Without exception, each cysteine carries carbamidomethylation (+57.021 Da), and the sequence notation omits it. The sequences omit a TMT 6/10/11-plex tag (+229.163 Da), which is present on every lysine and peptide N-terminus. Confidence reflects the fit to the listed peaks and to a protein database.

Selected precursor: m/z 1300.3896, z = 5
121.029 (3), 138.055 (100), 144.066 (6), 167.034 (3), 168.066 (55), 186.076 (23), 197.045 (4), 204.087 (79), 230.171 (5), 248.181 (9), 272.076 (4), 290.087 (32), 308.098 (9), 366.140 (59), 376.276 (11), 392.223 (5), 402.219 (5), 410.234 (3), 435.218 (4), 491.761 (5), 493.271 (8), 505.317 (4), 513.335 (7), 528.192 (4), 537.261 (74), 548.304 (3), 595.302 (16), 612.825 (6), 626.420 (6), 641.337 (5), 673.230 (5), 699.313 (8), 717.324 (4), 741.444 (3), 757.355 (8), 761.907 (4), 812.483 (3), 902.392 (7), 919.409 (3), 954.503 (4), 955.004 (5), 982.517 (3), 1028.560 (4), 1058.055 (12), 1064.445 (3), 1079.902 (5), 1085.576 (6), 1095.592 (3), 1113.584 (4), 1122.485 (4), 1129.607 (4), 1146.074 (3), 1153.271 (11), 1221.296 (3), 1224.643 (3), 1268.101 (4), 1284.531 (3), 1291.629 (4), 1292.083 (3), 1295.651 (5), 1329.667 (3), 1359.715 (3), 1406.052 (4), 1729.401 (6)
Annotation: 138.055 = HexNAc fragment; 144.066 = HexNAc fragment; 168.066 = HexNAc-2H2O; 186.076 = HexNAc-H2O; 204.087 = HexNAc; 230.171 = cleaved tag; 366.140 = HexHexNAc; 376.276 = y1; 402.219 = b2; 435.218 = b6 2+; 491.761 = b7 2+; 513.335 = y2; 528.192 = Hex2HexNAc; 548.304 = b8 2+; 612.825 = b9 2+; 626.420 = y3; 641.337 = b10 2+; 741.444 = y4; 761.907 = b12 2+; 812.483 = y5; 982.517 = b7; 1028.560 = y7; 1085.576 = Y0 3+; 1095.592 = b8; 1129.607 = y8; 1153.271 = Y1 3+; 1224.643 = b9; 1729.401 = Y1 2+
What it could be:
#1 GDTHTQILEGLQFNLTQTSEADIHK, glycosylated (about 3243 Da of glycan, composition uncertain)	90%
Observed mass: 6496.912 Da

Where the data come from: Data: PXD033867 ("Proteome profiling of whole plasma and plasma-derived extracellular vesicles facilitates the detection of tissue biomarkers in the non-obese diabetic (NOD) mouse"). The sample under study is from Mus musculus. Sample conditions: strain: NOD; fraction: HiRIEF fraction 02. The peptides come from proteins digested with trypsin. Run on Q Exactive HF, fragmented with HCD.